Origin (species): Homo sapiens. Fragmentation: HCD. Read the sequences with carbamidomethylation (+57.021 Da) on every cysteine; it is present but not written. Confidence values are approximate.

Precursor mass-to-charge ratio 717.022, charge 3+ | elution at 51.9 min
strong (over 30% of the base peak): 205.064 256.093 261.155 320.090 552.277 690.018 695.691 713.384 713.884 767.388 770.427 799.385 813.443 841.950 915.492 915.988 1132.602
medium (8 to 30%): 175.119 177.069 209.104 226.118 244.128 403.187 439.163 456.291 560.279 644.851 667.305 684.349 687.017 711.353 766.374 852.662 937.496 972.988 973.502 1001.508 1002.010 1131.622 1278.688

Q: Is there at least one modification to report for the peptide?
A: The answer is yes: oxidation on M1.

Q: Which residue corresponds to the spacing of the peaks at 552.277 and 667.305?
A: Observed difference: 115.028. Matching residue: aspartate (D). Residue mass: 115.027.

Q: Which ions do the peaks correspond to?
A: 261.155 (y2), 552.277 (y4), 667.305 (y5), 766.374 (y6), 1132.602 (y10), 644.851 (y11 2+), 713.384 (y12 2+), 813.443 (y14 2+), 841.950 (y15 2+), 915.492 (y16 2+), 972.988 (y17 2+), 1001.508 (y18 2+), 205.064 (b2), 320.090 (b3), 799.385 (b15 2+), 244.128 (y2-NH3), 256.093 (b3-CH4SO), 177.069 (a2), 695.691 (precursor-CH4SO 3+), 711.353 (precursor-NH3 3+), 713.884 (y12 2+ iso1), 915.988 (y16 2+ iso1), 1002.010 (y18 2+ iso1)

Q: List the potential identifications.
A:
- M(ox)GDFGSIHRPGIVVDYQNK, 99%

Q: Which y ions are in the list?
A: y2, y4, y5, y6, y10, y11, y12, y14, y15, y16, y17 and y18.

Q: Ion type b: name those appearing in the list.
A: b2, b3 and b15.

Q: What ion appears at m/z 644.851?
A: mz=644.851; ion=y11 2+; description=the last 11 residues (RPGIVVDYQNK), charge 2+